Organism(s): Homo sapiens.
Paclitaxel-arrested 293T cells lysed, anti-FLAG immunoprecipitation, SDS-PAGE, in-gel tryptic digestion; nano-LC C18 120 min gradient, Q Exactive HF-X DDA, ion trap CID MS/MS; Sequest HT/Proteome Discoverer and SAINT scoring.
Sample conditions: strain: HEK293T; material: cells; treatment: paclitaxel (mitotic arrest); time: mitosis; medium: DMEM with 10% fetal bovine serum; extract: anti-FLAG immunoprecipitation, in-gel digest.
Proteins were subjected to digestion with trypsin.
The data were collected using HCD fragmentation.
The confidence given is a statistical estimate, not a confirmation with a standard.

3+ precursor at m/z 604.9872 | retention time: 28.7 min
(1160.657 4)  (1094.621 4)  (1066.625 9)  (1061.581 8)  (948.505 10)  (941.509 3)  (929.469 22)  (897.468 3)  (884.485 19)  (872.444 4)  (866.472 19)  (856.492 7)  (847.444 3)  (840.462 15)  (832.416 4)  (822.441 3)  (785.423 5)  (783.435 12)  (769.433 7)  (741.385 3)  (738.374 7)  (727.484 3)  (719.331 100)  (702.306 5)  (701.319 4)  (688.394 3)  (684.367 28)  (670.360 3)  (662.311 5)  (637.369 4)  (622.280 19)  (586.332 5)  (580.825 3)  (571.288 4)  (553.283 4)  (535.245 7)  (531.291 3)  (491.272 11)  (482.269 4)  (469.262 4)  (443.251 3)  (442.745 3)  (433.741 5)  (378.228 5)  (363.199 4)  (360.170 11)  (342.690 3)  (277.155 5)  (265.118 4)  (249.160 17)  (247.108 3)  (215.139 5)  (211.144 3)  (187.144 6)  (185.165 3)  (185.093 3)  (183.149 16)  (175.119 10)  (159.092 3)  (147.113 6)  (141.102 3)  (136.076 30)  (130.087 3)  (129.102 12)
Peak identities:
719.33 → y6
684.37 → b6
929.47 → y8
622.28 → y5
866.47 → b8-18
884.49 → b8
183.15 → int PI-28
783.44 → b7
360.17 → y6(2+)
491.27 → b9(2+)
175.12 → y1
1066.63 → a10
535.25 → y4
856.49 → a8
702.31 → y6-17
433.74 → b8-18(2+)
482.27 → b9-18(2+)
363.20 → y3
832.42 → y7
1094.62 → b10
701.32 → y6-18
185.09 → int PS
211.14 → int PI
443.25 → b8(2+) isotope
442.75 → b8(2+)
342.69 → b6(2+)
Rank 1: IGRIEDVTPIPSD[Carbamidomethyl]STR
Chance of being right: 90%
Modified residues: carbamidomethylation on D13 | Elemental formula: C76H129N23O28 | Theoretical neutral mass: 1811.9377 Da | Share of listed intensity explained: 61% | Backbone bonds with an ion: 9 of 15 | From protein: Small ribosomal subunit protein uS11 (RPS14, P62263) | Observed mass: 1811.940 Da